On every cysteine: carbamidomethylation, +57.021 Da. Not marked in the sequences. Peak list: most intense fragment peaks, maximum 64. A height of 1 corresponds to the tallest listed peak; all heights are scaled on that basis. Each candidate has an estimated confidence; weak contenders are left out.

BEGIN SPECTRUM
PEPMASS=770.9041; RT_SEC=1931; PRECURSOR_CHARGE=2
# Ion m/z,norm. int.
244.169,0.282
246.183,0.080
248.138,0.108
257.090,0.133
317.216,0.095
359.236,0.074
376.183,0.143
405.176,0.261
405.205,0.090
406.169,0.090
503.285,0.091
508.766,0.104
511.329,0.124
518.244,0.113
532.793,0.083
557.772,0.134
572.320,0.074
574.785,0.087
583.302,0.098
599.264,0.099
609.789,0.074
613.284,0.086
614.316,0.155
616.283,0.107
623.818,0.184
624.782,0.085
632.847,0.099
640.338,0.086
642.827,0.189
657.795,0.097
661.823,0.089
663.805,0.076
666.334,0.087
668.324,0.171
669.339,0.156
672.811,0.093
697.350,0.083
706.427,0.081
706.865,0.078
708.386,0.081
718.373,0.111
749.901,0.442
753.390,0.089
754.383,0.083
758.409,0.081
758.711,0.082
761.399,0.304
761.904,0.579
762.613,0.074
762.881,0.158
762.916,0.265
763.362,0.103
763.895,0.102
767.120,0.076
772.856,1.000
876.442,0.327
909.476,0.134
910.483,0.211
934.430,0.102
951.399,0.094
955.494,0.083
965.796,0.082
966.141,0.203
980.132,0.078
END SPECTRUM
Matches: unknown
Observed mass: 1539.794 Da

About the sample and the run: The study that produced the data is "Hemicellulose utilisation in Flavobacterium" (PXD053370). Sampled organism(s): Flavobacterium sp. F52. Experimental condition: strain: DSM2064 (UW101); material: whole cells; medium: minimal A medium with xyloglucan. The peptides come from proteins digested with trypsin. Tandem mass spectra were obtained on Orbitrap Fusion.